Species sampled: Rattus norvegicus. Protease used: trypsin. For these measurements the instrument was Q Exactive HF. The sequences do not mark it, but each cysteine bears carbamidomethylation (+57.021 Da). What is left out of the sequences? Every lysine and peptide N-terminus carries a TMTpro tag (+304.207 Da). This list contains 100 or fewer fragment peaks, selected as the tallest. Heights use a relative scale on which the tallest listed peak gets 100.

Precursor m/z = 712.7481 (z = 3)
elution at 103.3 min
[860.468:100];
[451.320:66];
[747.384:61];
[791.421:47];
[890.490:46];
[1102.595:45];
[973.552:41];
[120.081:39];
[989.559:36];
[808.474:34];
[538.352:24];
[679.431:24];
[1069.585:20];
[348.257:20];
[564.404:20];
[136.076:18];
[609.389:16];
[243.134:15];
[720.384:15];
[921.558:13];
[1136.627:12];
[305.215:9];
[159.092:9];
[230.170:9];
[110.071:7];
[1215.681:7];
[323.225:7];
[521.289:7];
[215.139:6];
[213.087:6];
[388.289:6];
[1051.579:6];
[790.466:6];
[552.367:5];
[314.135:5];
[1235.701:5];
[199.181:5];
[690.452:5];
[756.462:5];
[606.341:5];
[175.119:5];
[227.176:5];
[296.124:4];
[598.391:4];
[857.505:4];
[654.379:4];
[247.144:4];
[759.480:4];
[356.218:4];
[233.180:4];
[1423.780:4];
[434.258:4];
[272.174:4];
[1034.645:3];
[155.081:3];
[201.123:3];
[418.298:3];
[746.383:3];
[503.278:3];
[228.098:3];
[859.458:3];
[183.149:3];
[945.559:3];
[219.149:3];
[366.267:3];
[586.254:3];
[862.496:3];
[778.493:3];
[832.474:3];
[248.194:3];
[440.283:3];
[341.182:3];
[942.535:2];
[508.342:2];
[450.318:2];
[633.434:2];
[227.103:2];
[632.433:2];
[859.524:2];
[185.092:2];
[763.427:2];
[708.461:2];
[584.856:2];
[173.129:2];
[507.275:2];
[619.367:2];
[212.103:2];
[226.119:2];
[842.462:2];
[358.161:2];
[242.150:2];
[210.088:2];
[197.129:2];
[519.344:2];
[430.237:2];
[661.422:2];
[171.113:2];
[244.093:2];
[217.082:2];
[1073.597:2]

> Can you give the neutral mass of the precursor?
First m/z − 1.00728, then × 3: 2135.222 Da.

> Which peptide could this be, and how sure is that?
ESPELLELIEDLK
Est. probability: 99%

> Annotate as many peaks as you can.
internal SP	185.092
internal LL-28	199.181
internal EL-28	215.139
internal PE	227.103
internal LL	227.176
internal EL	243.134
internal SPE-18	296.124
intact tag	305.215
internal SPE	314.135
internal ELL	356.218
internal IED	358.161
b1	434.258
y1	451.320
b2-18	503.278
b2	521.289
y2	564.404
y3-18	661.422
y3	679.431
b4	747.384
y4-18	790.466
y4	808.474
a5	832.474
b5-18	842.462
b5	860.468
y5	921.558
a6	945.559
b6	973.552
y6	1034.645
b7	1102.595
b8	1215.681

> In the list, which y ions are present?
y1, y2, y3, y4, y5 and y6.

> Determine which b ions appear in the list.
b1, b2, b4, b5, b6, b7 and b8.

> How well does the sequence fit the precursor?
m/z calculated: 712.7480. Resulting error: +0.1 ppm.

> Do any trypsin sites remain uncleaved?
No.